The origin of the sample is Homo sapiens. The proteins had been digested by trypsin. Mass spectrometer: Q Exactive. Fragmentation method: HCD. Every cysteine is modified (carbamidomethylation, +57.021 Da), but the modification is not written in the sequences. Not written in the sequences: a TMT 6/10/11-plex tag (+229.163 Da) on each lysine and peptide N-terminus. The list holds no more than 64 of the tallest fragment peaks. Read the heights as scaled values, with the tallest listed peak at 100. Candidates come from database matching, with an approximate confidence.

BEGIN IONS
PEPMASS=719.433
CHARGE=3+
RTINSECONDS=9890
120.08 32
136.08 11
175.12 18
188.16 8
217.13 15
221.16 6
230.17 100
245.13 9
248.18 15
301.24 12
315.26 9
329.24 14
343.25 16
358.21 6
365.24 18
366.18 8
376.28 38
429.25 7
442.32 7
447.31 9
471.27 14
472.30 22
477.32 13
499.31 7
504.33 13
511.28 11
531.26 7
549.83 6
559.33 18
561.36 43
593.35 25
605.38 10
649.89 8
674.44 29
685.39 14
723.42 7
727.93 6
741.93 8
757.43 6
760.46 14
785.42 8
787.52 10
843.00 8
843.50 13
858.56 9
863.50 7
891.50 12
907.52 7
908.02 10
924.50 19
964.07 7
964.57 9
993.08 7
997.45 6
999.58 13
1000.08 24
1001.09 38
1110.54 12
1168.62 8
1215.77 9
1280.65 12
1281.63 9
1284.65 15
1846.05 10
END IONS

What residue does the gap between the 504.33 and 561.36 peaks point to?
That is a gap of 57.03, so it matches glycine (G) (residue mass 57.02).

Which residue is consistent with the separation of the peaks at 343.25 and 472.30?
Observed 129.05, residue mass 129.04, matched to glutamate (E).

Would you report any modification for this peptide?
The answer is no.

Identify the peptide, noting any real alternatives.
LESPERPFLAILGGAK
Probability correct: 99%

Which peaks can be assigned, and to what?
230.17 cleaved tag, 561.36 y4, 376.28 y1, 120.08 immonium F, 674.44 y5, 472.30 b2, 924.50 b6-NH3, 559.33 b3, 343.25 b1, 685.39 b10++, 471.27 b6++, 843.50 y14++ iso1, 504.33 y3, 511.28 b7-NH3++, 787.52 y6, 908.02 y15++ iso1, 315.26 a1, 1215.77 y10, 447.31 y2, 858.56 y7, 741.93 b11++, 785.42 b5, 1168.62 b8-NH3, 843.00 y14++, 907.52 y15++, 429.25 int PFLA, 358.21 int PFL, 757.43 a5

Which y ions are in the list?
y1, y2, y3, y4, y5, y6, y7, y10, y14 and y15.

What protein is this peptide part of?
Phosphoglycerate kinase 1 (PGK1, P00558), residues 201 to 216.

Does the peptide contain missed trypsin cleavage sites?
No missed cleavages.